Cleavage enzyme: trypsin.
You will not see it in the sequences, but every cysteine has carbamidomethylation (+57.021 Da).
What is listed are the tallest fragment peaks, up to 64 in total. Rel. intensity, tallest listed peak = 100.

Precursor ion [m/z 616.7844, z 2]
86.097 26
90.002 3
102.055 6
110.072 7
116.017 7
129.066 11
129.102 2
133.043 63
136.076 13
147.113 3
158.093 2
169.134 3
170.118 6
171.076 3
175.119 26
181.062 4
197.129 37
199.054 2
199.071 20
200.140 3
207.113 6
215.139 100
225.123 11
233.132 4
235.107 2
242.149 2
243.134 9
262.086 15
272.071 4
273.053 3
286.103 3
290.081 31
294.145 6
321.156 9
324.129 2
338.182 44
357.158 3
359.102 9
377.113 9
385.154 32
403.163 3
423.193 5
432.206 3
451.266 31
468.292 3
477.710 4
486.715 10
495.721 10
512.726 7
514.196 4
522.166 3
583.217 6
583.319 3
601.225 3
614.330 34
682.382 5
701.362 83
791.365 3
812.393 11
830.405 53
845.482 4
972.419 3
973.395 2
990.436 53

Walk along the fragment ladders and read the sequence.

Precursor neutral mass is 1231.554 Da (m/z 616.7844, charge state 2+).

Take water plus a proton (19.018) as the start and read the y series from the C-terminus:
y1 175.119: +156.101 = R
y2 338.182: +163.063 = Y
y3 451.266: +113.084 = L/I
y4 614.330: +163.064 = Y
y5 701.362: +87.032 = S
y6 830.405: +129.043 = E
y7 990.436: +160.031 = C(+57.02)
MH+ minus the last y ion: 242.13 = possibly E + L/I, or K + N

In the b series, reading runs from the N-terminus and begins at a proton (1.007):
b2 243.134: +242.127 = possibly E + L/I, or K + N
b3 403.163: +160.029 = C(+57.02)

These singly charged ions give only part of the sequence: [242.127 Da]CESYLYR. I and L are not distinguished.

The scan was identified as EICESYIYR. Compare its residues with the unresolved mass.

EI accounts for the 242.127 gap (calc. 242.127).
The whole peptide comes to 1231.554 Da, against 1231.554 measured.

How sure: very high
Fragment annotation: y1 +R = 175.119, y2 +Y = 338.182, y3 +I = 451.266, y4 +Y = 614.330, y5 +S = 701.362, y6 +E = 830.405, y7 +C = 990.436, y7^2 = 495.721, b2 +EI = 243.134, b3 +C = 403.163, y1-NH3 = 158.093, y2-NH3 = 321.156, y6-H2O = 812.393, y7-H2O = 972.419, y7-H2O^2 = 486.715, b2-H2O = 225.123, b3-H2O = 385.154, b4-H2O = 514.196, b5-H2O = 601.225, a1 = 102.055, a2 = 215.139, int. CE-CO = 262.086, int. CE-H2O = 272.071, int. CE = 290.081, int. CES-H2O = 359.102, int. CES = 377.113, imm. L/I = 86.097, imm. C(cam) = 133.043, imm. Y = 136.076